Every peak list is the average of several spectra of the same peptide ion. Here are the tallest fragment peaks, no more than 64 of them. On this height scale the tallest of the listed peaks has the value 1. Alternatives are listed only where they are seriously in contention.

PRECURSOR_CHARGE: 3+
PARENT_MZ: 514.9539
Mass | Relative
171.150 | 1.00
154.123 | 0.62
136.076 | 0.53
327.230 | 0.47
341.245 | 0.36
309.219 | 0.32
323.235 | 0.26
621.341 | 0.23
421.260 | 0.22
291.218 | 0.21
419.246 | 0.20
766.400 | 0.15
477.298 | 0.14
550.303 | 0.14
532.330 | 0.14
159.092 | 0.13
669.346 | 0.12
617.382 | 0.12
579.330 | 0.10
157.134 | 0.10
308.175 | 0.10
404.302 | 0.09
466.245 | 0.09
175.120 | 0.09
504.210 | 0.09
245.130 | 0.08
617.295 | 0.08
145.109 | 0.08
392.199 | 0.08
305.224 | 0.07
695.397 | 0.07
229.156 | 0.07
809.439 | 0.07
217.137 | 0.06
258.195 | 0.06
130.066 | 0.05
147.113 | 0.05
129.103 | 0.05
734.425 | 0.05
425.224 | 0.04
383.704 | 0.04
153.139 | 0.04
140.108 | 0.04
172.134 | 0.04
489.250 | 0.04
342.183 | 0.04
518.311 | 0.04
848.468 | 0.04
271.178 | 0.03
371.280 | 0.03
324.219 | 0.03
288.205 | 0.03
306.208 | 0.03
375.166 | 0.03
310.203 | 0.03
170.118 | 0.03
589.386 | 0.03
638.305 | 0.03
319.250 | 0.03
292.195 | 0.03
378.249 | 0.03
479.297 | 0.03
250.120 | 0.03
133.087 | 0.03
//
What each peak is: y1 +R at 175.120, y2 +I at 288.205, y3 +M at 419.246, y4 +I at 532.330, y5 +Y at 695.397, y6 +N at 809.439, b1 +[+144.1021]-I at 258.195, b2 +Y at 421.260, b3 +E at 550.303, b4 +A at 621.341, b5 +L at 734.425, b6 +N at 848.468, y2-NH3 at 271.178, Imm-Y at 136.076, cleaved tag at 145.109
Proposed peptide: [+144.1021]-IYEALNYIMIR, firm, 99%
Modifications: an iTRAQ 4-plex tag on the N-terminus
Elemental formula: C69[13C]3H115N16[15N]O18S
Monoisotopic mass: 1541.8398 Da
Bond coverage: 10 of 10
Stretches of unproven order: none

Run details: Sampled organism(s): Plasmodium falciparum. Ions fragmented via HCD.